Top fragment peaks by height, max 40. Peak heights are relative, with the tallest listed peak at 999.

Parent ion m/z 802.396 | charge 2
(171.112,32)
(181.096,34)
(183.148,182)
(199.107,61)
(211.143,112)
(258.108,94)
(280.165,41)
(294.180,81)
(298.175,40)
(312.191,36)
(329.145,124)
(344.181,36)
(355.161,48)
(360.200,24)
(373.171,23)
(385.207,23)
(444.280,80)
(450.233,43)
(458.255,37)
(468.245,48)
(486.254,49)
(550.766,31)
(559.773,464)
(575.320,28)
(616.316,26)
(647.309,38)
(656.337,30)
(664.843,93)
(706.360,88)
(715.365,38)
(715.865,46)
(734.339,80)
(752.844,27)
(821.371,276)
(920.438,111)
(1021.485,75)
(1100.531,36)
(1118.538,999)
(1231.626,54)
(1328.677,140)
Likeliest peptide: SSTPLPTVSSSAENAR (99%)
Matched intensity: 90%; Bonds covered: 10 of 15; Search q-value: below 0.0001; Order taken from the database: S11-E13, N14-R16
Assigned peaks:
m/z 360.200: y3+
m/z 647.309: y6+
m/z 734.339: y7+
m/z 821.371: y8+
m/z 920.438: y9+
m/z 1021.485: y10+
m/z 1118.538: y11+
m/z 559.773: y11++
m/z 1231.626: y12+
m/z 616.316: y12++
m/z 1328.677: y13+
m/z 664.843: y13++
m/z 715.365: y14++
m/z 373.171: b4+
m/z 486.254: b5+
m/z 1100.531: y11-H2O+
m/z 550.766: y11-H2O++
m/z 706.360: y14-H2O++
m/z 258.108: b3-H2O+
m/z 355.161: b4-H2O+
m/z 468.245: b5-H2O+
m/z 171.112: int. TP-CO
m/z 181.096: int. TP-H2O
m/z 183.148: int. PL-CO
m/z 199.107: int. TP
m/z 211.143: int. PL
m/z 280.165: int. PTV-H2O
m/z 294.180: int. TPL-H2O
m/z 298.175: int. PTV
m/z 312.191: int. TPL
m/z 385.207: int. PTVS
m/z 715.865: y14++ isotope

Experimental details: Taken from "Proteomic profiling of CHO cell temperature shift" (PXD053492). The biological material was derived from Cricetulus griseus. Experimental condition: strain: CHO-K1 (monoclonal antibody producing); material: cells; medium: SFM-II; treatment: temperature shift to 31 °C. Proteolytic enzyme: trypsin. How were the spectra acquired? On Orbitrap Eclipse, using HCD.